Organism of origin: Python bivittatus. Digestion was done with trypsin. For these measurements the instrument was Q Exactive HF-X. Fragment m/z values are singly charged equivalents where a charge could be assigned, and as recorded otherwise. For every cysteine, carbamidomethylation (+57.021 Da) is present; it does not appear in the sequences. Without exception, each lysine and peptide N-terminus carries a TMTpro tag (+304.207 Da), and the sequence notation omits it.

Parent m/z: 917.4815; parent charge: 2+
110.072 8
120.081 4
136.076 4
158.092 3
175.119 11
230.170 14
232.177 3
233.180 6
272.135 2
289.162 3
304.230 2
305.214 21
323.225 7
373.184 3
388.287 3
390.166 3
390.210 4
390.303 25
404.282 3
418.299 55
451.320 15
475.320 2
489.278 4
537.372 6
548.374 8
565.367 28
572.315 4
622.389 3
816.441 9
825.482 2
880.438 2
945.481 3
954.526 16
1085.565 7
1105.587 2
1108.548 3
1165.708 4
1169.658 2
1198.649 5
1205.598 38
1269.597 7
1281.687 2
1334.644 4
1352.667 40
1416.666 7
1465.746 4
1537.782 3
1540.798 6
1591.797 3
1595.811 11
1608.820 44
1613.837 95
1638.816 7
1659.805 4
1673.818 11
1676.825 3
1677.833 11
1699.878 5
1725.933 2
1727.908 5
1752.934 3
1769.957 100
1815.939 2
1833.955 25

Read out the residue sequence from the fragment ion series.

The neutral mass is 1832.948 Da for the 2+ precursor at m/z 917.4815.

y series (read from the C-terminus; start 19.018, water plus a proton):
y1 175.119: +156.101 = R
y2 289.162: +114.043 = N
y3 390.210: +101.048 = T
y4 489.278: +99.068 = V
y? 880.438: +391.160 = a gap, not read here
y? 1269.597: +389.159 = a gap, not read here
y? 1416.666: +147.069 = F
The whole peptide (MH+) lies 417.29 above the last y ion, matching L/I with the terminal +304.21

In the b series, reading runs from the N-terminus and begins at a proton (1.007):
b1 418.299: +417.292 = L/I with the terminal +304.21
b2 565.367: +147.068 = F
b4 825.482: +260.115 = perhaps L/I + M(+15.99), or P + Y (order unknown)
b5 954.526: +129.044 = E
b6 1085.565: +131.039 = M
b7 1198.649: +113.084 = L/I

Between the cleavages of b 1198.649 and y 489.278, by the precursor mass: 147.04 = M(+15.99)

These singly charged ions give only part of the sequence: LF[260.115 Da]EMLM[+15.9949]VTNR. I and L are not distinguished.

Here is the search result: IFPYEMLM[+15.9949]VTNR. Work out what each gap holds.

260.115 Da is PY, whose residues add up to 260.116.
The whole peptide comes to 1832.949 Da, against 1832.948 measured.

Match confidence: firm
Peaks accounted for:
- F immonium, 120.081
- Y immonium, 136.076
- y1-17, 158.092
- y1, 175.119
- y2-17, 272.135
- y2, 289.162
- intact tag, 305.214
- y3-17, 373.184
- int. PYE, 390.166
- y3, 390.210
- a1, 390.303
- b1, 418.299
- y4, 489.278
- a2, 537.372
- b2, 565.367
- y5-64, 572.315
- y7-64, 816.441
- b4, 825.482
- y7, 880.438
- y8-64, 945.481
- b5, 954.526
- b6, 1085.565
- y9-64, 1108.548
- b7, 1198.649
- y10-64, 1205.598
- y10, 1269.597
- b8-64, 1281.687
- y11-64, 1352.667
- y11, 1416.666
- parent, 1833.955